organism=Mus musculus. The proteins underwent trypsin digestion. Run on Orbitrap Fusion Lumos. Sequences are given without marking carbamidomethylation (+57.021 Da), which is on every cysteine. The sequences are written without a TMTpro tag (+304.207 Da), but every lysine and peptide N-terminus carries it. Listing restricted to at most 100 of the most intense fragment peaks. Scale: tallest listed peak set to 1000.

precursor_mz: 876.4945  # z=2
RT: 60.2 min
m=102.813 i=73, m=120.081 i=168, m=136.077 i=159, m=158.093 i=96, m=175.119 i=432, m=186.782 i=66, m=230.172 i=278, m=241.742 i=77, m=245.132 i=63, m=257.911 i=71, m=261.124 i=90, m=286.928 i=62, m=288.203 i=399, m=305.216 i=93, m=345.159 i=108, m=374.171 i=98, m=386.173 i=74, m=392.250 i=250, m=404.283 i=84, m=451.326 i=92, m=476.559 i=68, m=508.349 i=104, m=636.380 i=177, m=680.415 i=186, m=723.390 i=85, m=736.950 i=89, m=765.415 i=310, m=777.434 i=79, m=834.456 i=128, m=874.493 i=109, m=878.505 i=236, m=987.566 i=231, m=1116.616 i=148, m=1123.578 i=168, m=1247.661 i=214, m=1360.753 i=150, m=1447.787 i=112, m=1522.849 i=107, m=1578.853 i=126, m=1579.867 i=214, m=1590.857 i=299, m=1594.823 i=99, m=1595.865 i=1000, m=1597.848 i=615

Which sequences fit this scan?
SIMELMNVLELR - high, 99%

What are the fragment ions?
y1-NH3 158.09 | y1 175.12 | y2 288.20 | intact tag 305.22 | internal MNV 345.16 | b1 392.25 | b3 636.38 | b4 765.42 | y7 874.49 | b5 878.51 | y8 987.57 | y9 1116.62 | b7 1123.58 | y10 1247.66 | y11 1360.75 | b10-NH3 1447.79

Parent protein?
Structural maintenance of chromosomes protein 3 (Smc3, Q9CW03), residues 1013 to 1024.

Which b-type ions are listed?
b1, b3, b4, b5 and b7.